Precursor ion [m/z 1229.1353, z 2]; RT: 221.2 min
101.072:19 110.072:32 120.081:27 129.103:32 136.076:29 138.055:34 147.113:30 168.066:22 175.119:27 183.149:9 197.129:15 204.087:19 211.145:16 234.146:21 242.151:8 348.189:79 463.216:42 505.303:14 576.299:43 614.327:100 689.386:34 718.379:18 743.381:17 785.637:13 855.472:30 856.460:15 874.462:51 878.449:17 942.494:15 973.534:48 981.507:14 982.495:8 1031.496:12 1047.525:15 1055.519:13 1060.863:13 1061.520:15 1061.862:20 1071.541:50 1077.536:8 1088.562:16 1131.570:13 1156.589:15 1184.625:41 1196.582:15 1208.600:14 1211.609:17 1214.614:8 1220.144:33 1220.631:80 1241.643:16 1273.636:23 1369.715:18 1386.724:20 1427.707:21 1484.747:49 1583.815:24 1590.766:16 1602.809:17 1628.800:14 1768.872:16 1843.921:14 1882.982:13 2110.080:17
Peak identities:
immonium Q: 101.072
y1-H2O: 129.103
y1: 147.113
y2: 234.146
internal QL: 242.151
y3: 348.189
y4: 463.216
y5: 576.299
b5: 614.327
y6: 689.386
b7: 855.472
y8-H2O: 856.460
y8: 874.462
b8: 942.494
y9: 973.534
b9: 1071.541
y10: 1088.562
b10: 1184.625
parent-H2O++: 1220.144
parent-NH3++: 1220.631
b11: 1241.643
y12: 1273.636
b12: 1369.715
y13: 1386.724
b13: 1484.747
b14: 1583.815
y15: 1602.809
b16: 1768.872
y17: 1843.921
b19: 2110.080
Candidate sequences:
  RQTLDQLSEIGQDVGQLLDNSK | 99%
Modifications: none
Chemical formula: C102H173N31O39
Theoretical neutral mass: 2456.2507 Da
Precursor mass error: +2.2 ppm
Backbone bonds with an ion: 15 of 21
Residues whose order the peaks leave open: R1-D5, Q6-L7, G15-Q16

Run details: The biological source of the sample is Homo sapiens. Conditions of this sample: material: cells; extract: HLA class I bound peptides (immunoprecipitation); fraction: SCX fraction 2. The data were collected using HCD fragmentation.